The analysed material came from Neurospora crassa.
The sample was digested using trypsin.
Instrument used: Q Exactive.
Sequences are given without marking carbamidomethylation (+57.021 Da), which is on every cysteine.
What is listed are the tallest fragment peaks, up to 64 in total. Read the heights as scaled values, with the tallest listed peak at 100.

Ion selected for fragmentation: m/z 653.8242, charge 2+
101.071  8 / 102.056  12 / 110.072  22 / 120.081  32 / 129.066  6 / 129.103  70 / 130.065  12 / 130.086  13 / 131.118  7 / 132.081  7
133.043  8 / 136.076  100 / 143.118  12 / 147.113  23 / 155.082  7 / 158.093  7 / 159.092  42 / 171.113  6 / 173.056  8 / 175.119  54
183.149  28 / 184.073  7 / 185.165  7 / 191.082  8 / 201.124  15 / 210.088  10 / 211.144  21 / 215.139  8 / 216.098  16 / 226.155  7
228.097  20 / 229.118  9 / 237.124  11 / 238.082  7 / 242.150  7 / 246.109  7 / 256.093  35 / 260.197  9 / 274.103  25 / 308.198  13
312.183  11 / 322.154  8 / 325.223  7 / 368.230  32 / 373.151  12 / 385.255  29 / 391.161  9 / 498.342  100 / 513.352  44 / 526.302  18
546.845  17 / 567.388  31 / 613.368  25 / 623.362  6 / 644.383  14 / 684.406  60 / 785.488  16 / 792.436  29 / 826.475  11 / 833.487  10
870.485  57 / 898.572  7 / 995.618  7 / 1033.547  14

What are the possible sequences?
DGTYWADLPLR
Match probability: 0.99

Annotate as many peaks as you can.
mz,ion
175.119,y1
385.255,y3
498.342,y4
613.368,y5
684.406,y6
870.485,y7
1033.547,y8
173.056,b2
274.103,b3
158.093,y1-NH3
368.230,y3-NH3
256.093,b3-H2O
246.109,a3
183.149,int. LP-CO
201.124,int. DL-CO
211.144,int. LP
229.118,int. DL
373.151,int. WAD
136.076,immonium Y
159.092,immonium W

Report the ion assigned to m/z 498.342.
For m/z 498.342, the assignment is y4: the last 4 residues (LPLR), charge 1+.

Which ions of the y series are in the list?
y1, y3, y4, y5, y6, y7 and y8.

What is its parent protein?
MFS phosphate transporter (NCU07375, Q7S2I7), residues 62 to 72.